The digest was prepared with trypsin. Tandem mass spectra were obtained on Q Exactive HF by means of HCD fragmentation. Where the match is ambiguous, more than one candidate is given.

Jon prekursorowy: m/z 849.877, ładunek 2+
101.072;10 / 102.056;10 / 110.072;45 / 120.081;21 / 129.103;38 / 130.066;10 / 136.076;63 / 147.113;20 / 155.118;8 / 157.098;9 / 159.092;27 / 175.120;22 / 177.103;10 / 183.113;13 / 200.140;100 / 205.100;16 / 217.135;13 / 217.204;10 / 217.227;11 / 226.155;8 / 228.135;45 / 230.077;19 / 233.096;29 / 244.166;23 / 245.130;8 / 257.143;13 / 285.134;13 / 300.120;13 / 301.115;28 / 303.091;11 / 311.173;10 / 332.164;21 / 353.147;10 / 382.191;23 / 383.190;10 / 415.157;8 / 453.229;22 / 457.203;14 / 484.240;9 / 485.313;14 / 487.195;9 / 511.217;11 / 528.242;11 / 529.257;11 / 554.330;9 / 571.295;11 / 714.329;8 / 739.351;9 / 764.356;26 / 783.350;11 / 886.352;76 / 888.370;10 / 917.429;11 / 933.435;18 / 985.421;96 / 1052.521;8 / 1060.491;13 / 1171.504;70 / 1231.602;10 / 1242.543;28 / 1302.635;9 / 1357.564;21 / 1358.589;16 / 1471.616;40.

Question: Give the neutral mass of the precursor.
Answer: The neutral mass is 1697.739 Da, from (m/z − 1.00728) × 2.

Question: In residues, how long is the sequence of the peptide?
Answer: Residue count: 14.

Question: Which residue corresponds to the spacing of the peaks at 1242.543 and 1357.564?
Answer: Gap 115.021: aspartate (D), residue mass 115.027.

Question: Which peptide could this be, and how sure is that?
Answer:
  NINDAWVCTNDMFR (almost certain)

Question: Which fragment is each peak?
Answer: 200.140 = a2, 985.421 = y8, 886.352 = y7, 1171.504 = y9, 228.135 = b2, 1471.616 = y12, 1242.543 = y10, 301.115 = internal-NDA, 159.092 = imm(W), 453.229 = y3, 175.120 = y1, 120.081 = imm(F), 1357.564 = y11, 230.077 = internal-ND, 457.203 = b4, 511.217 = b5-NH3, 783.350 = y6, 528.242 = b5, 487.195 = internal-NDAW, 714.329 = b6